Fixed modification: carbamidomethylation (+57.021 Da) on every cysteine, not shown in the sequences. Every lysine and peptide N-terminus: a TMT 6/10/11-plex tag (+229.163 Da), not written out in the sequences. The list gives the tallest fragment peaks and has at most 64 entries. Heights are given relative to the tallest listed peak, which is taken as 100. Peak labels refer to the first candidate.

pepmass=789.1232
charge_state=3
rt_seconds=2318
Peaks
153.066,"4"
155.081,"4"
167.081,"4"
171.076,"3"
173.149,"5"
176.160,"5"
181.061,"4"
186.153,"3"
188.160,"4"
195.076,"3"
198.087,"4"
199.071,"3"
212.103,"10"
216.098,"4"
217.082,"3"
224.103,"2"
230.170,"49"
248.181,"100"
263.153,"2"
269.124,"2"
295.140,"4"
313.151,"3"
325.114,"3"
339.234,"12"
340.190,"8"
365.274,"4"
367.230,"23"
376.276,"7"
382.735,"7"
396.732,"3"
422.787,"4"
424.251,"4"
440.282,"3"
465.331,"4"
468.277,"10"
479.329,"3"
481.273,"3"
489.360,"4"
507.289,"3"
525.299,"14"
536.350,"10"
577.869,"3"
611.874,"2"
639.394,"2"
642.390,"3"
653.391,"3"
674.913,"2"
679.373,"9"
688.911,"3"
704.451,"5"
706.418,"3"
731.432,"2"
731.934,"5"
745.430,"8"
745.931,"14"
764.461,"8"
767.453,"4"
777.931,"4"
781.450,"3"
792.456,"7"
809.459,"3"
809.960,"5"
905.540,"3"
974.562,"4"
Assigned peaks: 376.276 -> y1, 489.360 -> y2, 704.451 -> y4, 422.787 -> b4²⁺, 479.329 -> b5²⁺, 536.350 -> b6²⁺, 230.170 -> intact tag
Proposed peptide: KGISLNM[Oxidation]EQWSQLK
How sure: fairly confident
Close rivals: nothing close
Formula: C97[13C]12H180N23[15N]3O29S | Mass error: +1.4 ppm | Explained intensity: 18% | Bonds covered: 6 of 13 | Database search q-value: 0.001 | Precursor neutral mass: 2364.348 Da | Order taken from the database: K1-S4, M7-W10, S11-Q12

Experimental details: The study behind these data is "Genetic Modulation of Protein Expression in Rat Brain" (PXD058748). The biological material was derived from Rattus norvegicus. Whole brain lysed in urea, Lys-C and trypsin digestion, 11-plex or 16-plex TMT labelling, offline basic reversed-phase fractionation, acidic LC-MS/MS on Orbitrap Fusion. The sample: material: whole brain. Proteins were proteolysed with trypsin. MS/MS on Orbitrap Fusion, fragmentation by HCD.